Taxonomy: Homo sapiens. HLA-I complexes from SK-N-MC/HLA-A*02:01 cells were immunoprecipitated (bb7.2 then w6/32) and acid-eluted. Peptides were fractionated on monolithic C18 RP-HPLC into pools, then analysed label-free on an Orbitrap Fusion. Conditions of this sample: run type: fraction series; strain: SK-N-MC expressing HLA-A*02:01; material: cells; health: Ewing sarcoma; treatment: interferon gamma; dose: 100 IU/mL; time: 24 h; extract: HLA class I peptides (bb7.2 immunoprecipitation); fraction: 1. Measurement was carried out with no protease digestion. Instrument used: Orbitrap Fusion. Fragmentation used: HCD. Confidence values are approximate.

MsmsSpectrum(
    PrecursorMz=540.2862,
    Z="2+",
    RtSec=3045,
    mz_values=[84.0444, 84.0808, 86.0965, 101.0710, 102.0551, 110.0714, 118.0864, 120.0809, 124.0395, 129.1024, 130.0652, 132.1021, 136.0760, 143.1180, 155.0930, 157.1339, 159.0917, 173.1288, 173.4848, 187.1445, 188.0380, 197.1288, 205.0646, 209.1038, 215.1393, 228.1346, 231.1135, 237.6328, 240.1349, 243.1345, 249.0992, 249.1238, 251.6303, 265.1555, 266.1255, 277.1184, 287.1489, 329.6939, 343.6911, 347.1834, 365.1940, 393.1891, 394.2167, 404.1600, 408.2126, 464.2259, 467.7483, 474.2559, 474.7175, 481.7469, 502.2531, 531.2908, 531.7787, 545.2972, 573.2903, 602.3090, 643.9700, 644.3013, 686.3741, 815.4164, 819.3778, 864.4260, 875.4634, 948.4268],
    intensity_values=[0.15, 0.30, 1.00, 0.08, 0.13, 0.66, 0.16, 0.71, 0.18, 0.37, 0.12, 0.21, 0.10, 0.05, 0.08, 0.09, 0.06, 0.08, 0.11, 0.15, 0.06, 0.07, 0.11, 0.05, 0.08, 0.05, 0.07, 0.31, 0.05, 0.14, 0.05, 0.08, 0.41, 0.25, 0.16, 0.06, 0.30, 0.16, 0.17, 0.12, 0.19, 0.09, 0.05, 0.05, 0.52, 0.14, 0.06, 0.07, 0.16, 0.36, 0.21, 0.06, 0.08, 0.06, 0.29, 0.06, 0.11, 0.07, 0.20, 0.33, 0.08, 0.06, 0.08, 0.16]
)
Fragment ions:
118.0864 → y(1) +V
265.1555 → y(2) +F
266.1255 → b(2) +HQ
365.1940 → b(3) +V
502.2531 → b(4) +H
251.6303 → b(4) 2+
573.2903 → b(5) +A
287.1489 → b(5) 2+
686.3741 → b(6) +I
343.6911 → b(6) 2+
815.4164 → b(7) +E
408.2126 → b(7) 2+
481.7469 → b(8) 2+ +F
249.0992 → b(2)-NH3
347.1834 → b(3)-H2O
474.2559 → a(4)
545.2972 → a(5)
531.7787 → prec-NH3 2+
209.1038 → int. HA
215.1393 → int. IE-CO
228.1346 → int. QV
243.1345 → int. IE
249.1238 → int. EF-CO
277.1184 → int. EF
84.0444 → immonium E-H2O
86.0965 → immonium L/I
101.0710 → immonium Q
102.0551 → immonium E
110.0714 → immonium H
120.0809 → immonium F
Candidates:
1. HQVHAIEFV, 0.99
Formula: C50H74N14O13
Precursor mass error: +1.7 ppm
Bond coverage: 7 of 8
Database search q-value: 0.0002
Source protein: E3 ubiquitin-protein ligase TRIM23 (TRIM23, P36406)
Protein positions: 181-189
Species: Homo sapiens
Measured neutral mass: 1078.558 Da